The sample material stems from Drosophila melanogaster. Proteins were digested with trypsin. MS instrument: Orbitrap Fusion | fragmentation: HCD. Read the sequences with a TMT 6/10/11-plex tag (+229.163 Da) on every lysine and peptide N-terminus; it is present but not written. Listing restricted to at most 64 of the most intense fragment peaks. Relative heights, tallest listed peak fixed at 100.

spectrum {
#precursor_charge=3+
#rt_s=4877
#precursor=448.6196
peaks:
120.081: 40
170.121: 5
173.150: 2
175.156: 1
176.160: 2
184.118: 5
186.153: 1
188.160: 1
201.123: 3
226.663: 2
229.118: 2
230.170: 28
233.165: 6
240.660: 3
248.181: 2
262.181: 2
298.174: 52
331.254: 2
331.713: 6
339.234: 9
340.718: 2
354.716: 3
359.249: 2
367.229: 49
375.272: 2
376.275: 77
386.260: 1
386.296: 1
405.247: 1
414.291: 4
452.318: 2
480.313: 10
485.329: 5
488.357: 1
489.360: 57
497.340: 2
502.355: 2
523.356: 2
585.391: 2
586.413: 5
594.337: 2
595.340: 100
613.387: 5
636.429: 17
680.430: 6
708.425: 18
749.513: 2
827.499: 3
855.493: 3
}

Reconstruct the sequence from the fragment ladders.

Charge 3+ and m/z 448.6196 put the neutral mass of the precursor at 1342.837 Da.

For the y series, read from the C-terminus and start from water plus a proton (19.018):
y1 376.275: +357.257 = K(+229.16)
y2 489.360: +113.085 = L/I
y3 636.429: +147.069 = F
y4 749.513: +113.084 = L/I
How far from the last y ion to MH+? 594.33 = a stretch that the mass alone does not identify

The b series goes from the N-terminus, and its starting value is a proton (1.007):
b1 367.229: +366.222 = H with the terminal +229.16
b2 480.313: +113.084 = L/I
b3 595.340: +115.027 = D
b4 708.425: +113.085 = L/I
b5 855.493: +147.068 = F
MH+ - H2O - last b ion: 470.34 = a gap that could be K(+229.16) + L/I

The matched peptide is HLDLFIK, calculated mass 1342.838 Da. The steps do not tell L from I, so the letters chosen there are not shown by the ladders.

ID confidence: almost certain, 99%
What each peak is:
120.081 → immonium F
184.118 → b1(2+)
201.123 → int(LD-28)
229.118 → int(LD)
230.170 → cleaved tag
240.660 → b2(2+)
298.174 → b3(2+)
339.234 → a1
354.716 → b4(2+)
359.249 → y1-17
367.229 → b1
376.275 → y1
452.318 → a2
480.313 → b2
489.360 → y2
595.340 → b3
636.429 → y3
680.430 → a4
708.425 → b4
749.513 → y4
827.499 → a5
855.493 → b5